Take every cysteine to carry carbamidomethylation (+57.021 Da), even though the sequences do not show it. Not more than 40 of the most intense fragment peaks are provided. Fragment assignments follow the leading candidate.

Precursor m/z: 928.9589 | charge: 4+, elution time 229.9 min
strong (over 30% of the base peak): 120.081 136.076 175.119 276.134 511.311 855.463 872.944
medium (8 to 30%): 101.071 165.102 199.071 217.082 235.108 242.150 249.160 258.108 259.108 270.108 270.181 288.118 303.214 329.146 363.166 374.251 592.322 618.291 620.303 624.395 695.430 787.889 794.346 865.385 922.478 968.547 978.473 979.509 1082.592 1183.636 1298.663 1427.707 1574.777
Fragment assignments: Imm-Q = 101.071, Imm-F = 120.081, Imm-Y = 136.076, y1 = 175.119, internal SE-H2O = 199.071, internal SE = 217.082, internal AY = 235.108, internal LQ = 242.150, internal QE = 258.108, internal EAS-H2O = 270.108, internal LVG = 270.181, internal EAS = 288.118, y2 = 303.214, internal QEA = 329.146, y3 = 374.251, y4 = 511.311, y10^2+ = 592.322, y5 = 624.395, y6 = 695.430, y13^2+ = 787.889, b7 = 794.346, y7 = 855.463, b8 = 865.385, y15^2+ = 872.944, y16^2+ = 922.478, y8 = 968.547, b9 = 978.473, y9 = 1082.592, y10 = 1183.636, y11 = 1298.663, y12 = 1427.707, y13 = 1574.777
Sequence: (carb)-FQSSAVMALQEASEAYLVGLFEDTNLCAIHAKR (prob. 0.99)
Calculated monoisotopic mass: 3711.8025 Da; Taxon: Homo sapiens; Measured neutral mass: 3711.806 Da

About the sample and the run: The sample was obtained from Homo sapiens. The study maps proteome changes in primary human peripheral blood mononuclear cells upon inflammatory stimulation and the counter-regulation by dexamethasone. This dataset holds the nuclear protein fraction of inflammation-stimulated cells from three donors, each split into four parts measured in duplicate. Sample details: material: peripheral blood mononuclear cells; treatment: inflammatory stimulation; extract: nuclear proteins; method: Q Exactive LC-MS/MS. The digesting enzyme was trypsin. Which fragmentation method? HCD.